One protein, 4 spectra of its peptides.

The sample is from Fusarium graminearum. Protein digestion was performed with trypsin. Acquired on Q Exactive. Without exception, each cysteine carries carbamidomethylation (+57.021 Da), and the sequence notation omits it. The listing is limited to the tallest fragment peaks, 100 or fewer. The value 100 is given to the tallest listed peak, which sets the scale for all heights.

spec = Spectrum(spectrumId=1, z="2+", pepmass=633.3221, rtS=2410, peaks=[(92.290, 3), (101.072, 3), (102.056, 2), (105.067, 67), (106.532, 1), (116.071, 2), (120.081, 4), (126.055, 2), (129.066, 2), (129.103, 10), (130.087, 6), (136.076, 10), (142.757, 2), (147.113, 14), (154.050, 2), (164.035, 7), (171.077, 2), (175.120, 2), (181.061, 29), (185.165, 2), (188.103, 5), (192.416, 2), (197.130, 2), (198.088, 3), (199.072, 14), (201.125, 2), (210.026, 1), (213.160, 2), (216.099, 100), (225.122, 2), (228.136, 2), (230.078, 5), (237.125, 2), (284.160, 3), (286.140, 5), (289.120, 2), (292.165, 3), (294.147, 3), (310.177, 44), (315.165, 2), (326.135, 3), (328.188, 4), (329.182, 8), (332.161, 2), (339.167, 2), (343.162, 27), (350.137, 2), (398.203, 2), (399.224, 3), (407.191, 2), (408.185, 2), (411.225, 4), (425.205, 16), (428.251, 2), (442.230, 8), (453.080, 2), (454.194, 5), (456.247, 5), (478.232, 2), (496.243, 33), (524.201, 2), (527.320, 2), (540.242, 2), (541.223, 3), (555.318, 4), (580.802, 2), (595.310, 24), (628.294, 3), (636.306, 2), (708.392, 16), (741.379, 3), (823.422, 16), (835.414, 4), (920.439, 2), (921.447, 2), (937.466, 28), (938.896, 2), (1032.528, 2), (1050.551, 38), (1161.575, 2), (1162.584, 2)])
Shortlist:
#1 SQLNDLVADYK	0.99
Peak labels: {"immonium Q": 101.072, "y1-H2O+": 129.103, "y1-NH3+": 130.087, "immonium Y": 136.076, "y1+": 147.113, "int LV-CO": 185.165, "a2+": 188.103, "b2-H2O+": 198.088, "b2-NH3+": 199.072, "int LV": 213.160, "b2+": 216.099, "int LN": 228.136, "int ND": 230.078, "int VAD": 286.140, "y2-H2O+": 292.165, "y2+": 310.177, "int DLV": 328.188, "b3+": 329.182, "int LND": 343.162, "int ADY": 350.137, "int DLVA": 399.224, "y3-H2O+": 407.191, "y3+": 425.205, "int NDLV": 442.230, "int LNDL": 456.247, "y4-H2O+": 478.232, "y4+": 496.243, "b5-H2O+": 540.242, "b5-NH3+": 541.223, "y10-H2O++": 580.802, "y5+": 595.310, "y6+": 708.392, "y7+": 823.422, "y8-NH3+": 920.439, "y8-NH3+ isotope": 921.447, "y8+": 937.466, "y9+": 1050.551, "y10-NH3+": 1161.575, "y10-NH3+ isotope": 1162.584}

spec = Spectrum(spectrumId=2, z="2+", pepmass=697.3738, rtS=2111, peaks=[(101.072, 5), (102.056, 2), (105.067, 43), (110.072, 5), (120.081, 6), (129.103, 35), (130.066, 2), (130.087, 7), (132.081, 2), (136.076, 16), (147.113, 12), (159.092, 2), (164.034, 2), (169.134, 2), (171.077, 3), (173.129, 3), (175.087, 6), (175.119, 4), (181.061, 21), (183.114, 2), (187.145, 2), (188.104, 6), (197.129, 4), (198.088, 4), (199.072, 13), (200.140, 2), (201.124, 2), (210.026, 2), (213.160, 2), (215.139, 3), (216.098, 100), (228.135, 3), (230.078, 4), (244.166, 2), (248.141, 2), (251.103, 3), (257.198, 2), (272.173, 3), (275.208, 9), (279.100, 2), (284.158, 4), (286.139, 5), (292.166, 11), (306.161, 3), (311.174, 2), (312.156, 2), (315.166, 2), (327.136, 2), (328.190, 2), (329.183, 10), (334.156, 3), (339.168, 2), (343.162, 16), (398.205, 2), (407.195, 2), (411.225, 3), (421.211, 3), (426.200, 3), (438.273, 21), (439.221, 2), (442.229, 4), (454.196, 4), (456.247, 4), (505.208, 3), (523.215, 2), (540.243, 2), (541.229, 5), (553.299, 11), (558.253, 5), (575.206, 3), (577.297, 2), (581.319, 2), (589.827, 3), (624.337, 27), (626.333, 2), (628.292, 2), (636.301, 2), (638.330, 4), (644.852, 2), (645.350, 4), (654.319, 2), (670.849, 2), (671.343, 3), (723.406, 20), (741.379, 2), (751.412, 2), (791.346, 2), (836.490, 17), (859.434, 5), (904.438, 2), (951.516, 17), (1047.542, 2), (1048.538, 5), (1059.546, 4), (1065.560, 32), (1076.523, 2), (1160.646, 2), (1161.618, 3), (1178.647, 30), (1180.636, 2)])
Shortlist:
#1 SQLNDLVADYKK	0.90
Peak labels: {"immonium Q": 101.072, "y1-H2O+": 129.103, "y1-NH3+": 130.087, "immonium Y": 136.076, "y1+": 147.113, "a2+": 188.104, "b2-H2O+": 198.088, "b2-NH3+": 199.072, "int LN-CO": 200.140, "int LV": 213.160, "b2+": 216.098, "int LN": 228.135, "int ND": 230.078, "int DY-CO": 251.103, "y2-H2O+": 257.198, "y2+": 275.208, "int DY": 279.100, "int VAD": 286.139, "int YK": 292.166, "b3-H2O+": 311.174, "b3-NH3+": 312.156, "int DLV": 328.190, "b3+": 329.183, "int LND": 343.162, "int DYK": 407.195, "b4-NH3+": 426.200, "y3+": 438.273, "int NDLV": 442.229, "int LNDL": 456.247, "b5-H2O+": 540.243, "b5-NH3+": 541.229, "y4+": 553.299, "b5+": 558.253, "y10-NH3++": 581.319, "y10++": 589.827, "y5+": 624.337, "y11-H2O++": 644.852, "y11-H2O++ isotope": 645.350, "b6+": 671.343, "y6+": 723.406, "y7+": 836.490, "y8+": 951.516, "y9-H2O+": 1047.542, "y9-NH3+": 1048.538, "y9+": 1065.560, "y10-NH3+": 1161.618, "y10+": 1178.647}

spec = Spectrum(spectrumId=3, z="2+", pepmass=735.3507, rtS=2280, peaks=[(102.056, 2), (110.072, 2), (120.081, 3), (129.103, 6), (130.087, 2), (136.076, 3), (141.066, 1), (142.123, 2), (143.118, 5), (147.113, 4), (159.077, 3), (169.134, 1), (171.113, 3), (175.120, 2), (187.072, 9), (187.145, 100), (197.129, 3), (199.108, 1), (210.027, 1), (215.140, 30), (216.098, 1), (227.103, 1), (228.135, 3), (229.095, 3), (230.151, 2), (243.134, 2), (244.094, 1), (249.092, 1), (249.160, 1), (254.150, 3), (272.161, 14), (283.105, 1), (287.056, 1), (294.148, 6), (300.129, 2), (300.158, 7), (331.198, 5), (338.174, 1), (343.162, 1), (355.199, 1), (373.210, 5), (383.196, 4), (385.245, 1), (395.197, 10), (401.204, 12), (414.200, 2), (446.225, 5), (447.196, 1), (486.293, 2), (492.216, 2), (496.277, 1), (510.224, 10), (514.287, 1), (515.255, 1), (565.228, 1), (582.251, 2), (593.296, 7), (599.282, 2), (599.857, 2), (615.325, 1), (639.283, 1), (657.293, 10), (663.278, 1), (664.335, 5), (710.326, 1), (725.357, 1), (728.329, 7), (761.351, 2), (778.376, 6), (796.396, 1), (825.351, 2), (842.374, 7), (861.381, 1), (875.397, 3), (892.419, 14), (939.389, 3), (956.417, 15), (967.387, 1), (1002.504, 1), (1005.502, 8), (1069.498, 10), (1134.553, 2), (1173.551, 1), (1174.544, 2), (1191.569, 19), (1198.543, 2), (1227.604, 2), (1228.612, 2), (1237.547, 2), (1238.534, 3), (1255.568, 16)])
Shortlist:
#1 TLGEINNAFDTM[Oxidation]K	0.99
Peak labels: {"immonium E": 102.056, "immonium F": 120.081, "y1-H2O+": 129.103, "y1-NH3+": 130.087, "int LG-CO": 143.118, "y1+": 147.113, "int GE-CO": 159.077, "int LG": 171.113, "int GE": 187.072, "a2+": 187.145, "b2-H2O+": 197.129, "b2+": 215.140, "int IN": 228.135, "int NN": 229.095, "y2-CH4SO+": 230.151, "int EI": 243.134, "int TM[Oxidation]": 249.092, "b3-H2O+": 254.150, "b3+": 272.161, "y2+": 294.148, "int NNA": 300.129, "int LGE": 300.158, "y3-CH4SO+": 331.198, "a4+": 373.210, "b4-H2O+": 383.196, "y3+": 395.197, "b4+": 401.204, "int GEIN": 414.200, "y4-CH4SO+": 446.225, "int NNAF": 447.196, "a5+": 486.293, "y4-H2O+": 492.216, "b5-H2O+": 496.277, "y4+": 510.224, "b5+": 514.287, "y5-CH4SO+": 593.296, "y5-H2O+": 639.283, "y5+": 657.293, "y6-CH4SO+": 664.335, "y6-H2O+": 710.326, "y6+": 728.329, "y7-CH4SO+": 778.376, "y7-NH3+": 825.351, "y7+": 842.374, "y8-CH4SO+": 892.419, "y8-NH3+": 939.389, "y8+": 956.417, "y9-CH4SO+": 1005.502, "y9+": 1069.498, "y11-CH4SO+": 1191.569, "y10+": 1198.543, "y11-H2O+": 1237.547, "y11-NH3+": 1238.534, "y11+": 1255.568}

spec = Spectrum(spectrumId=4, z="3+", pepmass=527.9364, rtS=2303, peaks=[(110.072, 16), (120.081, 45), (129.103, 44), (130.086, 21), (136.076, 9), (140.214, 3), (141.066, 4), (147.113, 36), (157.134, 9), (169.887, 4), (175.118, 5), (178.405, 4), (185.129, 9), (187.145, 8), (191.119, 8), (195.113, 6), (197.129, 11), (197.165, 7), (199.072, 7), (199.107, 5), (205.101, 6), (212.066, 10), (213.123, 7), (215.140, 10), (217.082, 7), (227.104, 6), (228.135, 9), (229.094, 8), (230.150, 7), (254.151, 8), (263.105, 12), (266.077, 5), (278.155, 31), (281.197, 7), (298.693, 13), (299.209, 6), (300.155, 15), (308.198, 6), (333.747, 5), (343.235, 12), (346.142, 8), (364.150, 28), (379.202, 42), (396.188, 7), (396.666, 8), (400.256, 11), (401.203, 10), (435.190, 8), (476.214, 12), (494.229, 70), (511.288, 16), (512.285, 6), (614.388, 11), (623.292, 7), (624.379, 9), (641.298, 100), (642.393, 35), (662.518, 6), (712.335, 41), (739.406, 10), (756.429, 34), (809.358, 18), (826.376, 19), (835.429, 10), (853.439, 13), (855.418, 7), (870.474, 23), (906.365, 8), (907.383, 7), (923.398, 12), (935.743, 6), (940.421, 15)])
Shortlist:
#1 KTLGEINNAFDTMK	0.99
Peak labels: {"immonium F": 120.081, "y1-H2O+": 129.103, "y1-NH3+": 130.086, "y1+": 147.113, "int TL-CO": 187.145, "int TL-H2O": 197.129, "int DT-H2O": 199.072, "b2-NH3+": 213.123, "int TL": 215.140, "int DT": 217.082, "int IN": 228.135, "int NN": 229.094, "b2+": 230.150, "int FD": 263.105, "y2+": 278.155, "int LGE": 300.155, "b3+": 343.235, "int FDT-H2O": 346.142, "int FDT": 364.150, "y3+": 379.202, "b4+": 400.256, "int TLGE": 401.203, "int AFDT": 435.190, "y4-H2O+": 476.214, "y4+": 494.229, "b5-H2O+": 511.288, "y5-H2O+": 623.292, "b6-H2O+": 624.379, "y5+": 641.298, "y6+": 712.335, "b7-NH3+": 739.406, "b7+": 756.429, "y7-NH3+": 809.358, "y7+": 826.376, "b8-NH3+": 853.439, "b8+": 870.474, "y8-NH3+": 923.398, "y8+": 940.421}

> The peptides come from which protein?
S-(hydroxymethyl)glutathione dehydrogenase (FUG_LOCUS35098, A0A2H3FJD4, Gibberella zeae).

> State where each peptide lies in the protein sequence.
SQLNDLVADYK (329-339), SQLNDLVADYKK (329-340), KTLGEINNAFDTMK (353-366), TLGEINNAFDTMK (354-366).

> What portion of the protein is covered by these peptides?
7% coverage, from 26 of 384 residues.